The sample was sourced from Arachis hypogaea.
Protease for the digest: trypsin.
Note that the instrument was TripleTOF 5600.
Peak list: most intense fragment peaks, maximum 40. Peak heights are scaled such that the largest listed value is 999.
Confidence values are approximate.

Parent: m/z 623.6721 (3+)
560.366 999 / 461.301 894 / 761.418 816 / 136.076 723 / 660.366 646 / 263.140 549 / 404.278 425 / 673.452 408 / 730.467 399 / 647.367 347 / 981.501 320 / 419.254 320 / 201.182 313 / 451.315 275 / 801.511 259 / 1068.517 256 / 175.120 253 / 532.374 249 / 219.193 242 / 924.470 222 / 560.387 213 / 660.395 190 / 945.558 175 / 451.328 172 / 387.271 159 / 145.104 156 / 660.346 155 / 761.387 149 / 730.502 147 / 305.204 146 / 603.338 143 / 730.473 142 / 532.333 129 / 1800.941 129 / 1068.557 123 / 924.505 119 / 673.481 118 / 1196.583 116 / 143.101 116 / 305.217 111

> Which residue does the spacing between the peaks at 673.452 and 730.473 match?
The separation is 57.021, consistent with glycine (G) at residue mass 57.021.

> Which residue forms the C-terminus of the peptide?
Arginine, symbol R.

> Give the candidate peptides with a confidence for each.
(itraq8)-VGVLGASGYTGSEVLR, confident, 99%

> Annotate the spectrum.
560.366 b3+, 461.301 b2+, 761.418 y7+, 136.076 imm(Y), 660.366 y6+, 404.278 b1+, 673.452 b4+, 981.501 y9+, 801.511 b6+, 1068.517 y10+, 175.120 y1+, 532.374 a3+, 924.470 y8+, 945.558 b8+, 387.271 y3+, 603.338 y5+, 730.473 b5+, 1196.583 y12+

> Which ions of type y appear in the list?
y1, y3, y5, y6, y7, y8, y9, y10 and y12.